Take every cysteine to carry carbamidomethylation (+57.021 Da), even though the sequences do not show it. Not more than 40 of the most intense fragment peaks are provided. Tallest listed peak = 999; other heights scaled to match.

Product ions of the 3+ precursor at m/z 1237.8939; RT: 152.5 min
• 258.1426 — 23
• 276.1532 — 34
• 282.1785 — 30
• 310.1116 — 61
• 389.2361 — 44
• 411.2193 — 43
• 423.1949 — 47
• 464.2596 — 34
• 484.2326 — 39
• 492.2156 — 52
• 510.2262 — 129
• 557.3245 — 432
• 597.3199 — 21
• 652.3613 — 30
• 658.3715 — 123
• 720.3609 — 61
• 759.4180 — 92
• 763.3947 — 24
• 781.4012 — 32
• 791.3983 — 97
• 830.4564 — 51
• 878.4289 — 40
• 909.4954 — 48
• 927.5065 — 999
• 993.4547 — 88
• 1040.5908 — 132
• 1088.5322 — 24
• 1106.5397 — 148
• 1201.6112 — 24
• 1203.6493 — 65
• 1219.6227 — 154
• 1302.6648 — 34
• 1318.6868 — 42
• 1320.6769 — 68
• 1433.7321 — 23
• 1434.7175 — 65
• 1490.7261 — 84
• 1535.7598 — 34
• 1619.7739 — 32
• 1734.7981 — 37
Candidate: GHDLSPLASDILTNTS(ph)GSMDEGDDYLPATTPALEK - tentative; alternatively GHDLSPLASDILTNTSGS(ph)MDEGDDYLPATTPALEK - tentative
Same sequence; the site is what is uncertain.
Neutral mass: 3710.660 Da
Explained peaks, assuming the first:
• 258.1426 — 23 <y2-H2O+>
• 276.1532 — 34 <y2+>
• 282.1785 — 30 <int. PLA>
• 310.1116 — 61 <b3+>
• 389.2361 — 44 <y3+>
• 411.2193 — 43 <int. PALE>
• 423.1949 — 47 <b4+>
• 464.2596 — 34 <y9++>
• 484.2326 — 39 <int. PLASD>
• 492.2156 — 52 <b5-H2O+>
• 510.2262 — 129 <b5+>
• 557.3245 — 432 <y5+>
• 597.3199 — 21 <int. PLASDI>
• 652.3613 — 30 <unassigned>
• 658.3715 — 123 <y6+>
• 720.3609 — 61 <b7+>
• 759.4180 — 92 <y7+>
• 763.3947 — 24 <unassigned>
• 781.4012 — 32 <unassigned>
• 791.3983 — 97 <b8+>
• 830.4564 — 51 <y8+>
• 878.4289 — 40 <b9+>
• 909.4954 — 48 <y9-H2O+>
• 927.5065 — 999 <y9+>
• 993.4547 — 88 <b10+>
• 1040.5908 — 132 <y10+>
• 1088.5322 — 24 <b11-H2O+>
• 1106.5397 — 148 <b11+>
• 1201.6112 — 24 <b12-H2O+>
• 1203.6493 — 65 <y11+>
• 1219.6227 — 154 <b12+>
• 1302.6648 — 34 <b13-H2O+>
• 1318.6868 — 42 <y12+>
• 1320.6769 — 68 <b13+>
• 1433.7321 — 23 <unassigned>
• 1434.7175 — 65 <b14+>
• 1490.7261 — 84 <y14+>
• 1535.7598 — 34 <b15+>
• 1619.7739 — 32 <y15+>
• 1734.7981 — 37 <y16+>

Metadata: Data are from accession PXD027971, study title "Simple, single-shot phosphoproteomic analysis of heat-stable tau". The study's record names Macaca mulatta and Rattus norvegicus. The sample: material: dorsolateral prefrontal cortex; time: 28.6 years of age; age group: aged; extract: heat-stable fraction, TiO2 phosphopeptide enrichment. The proteins underwent trypsin digestion. Recorded on Q Exactive.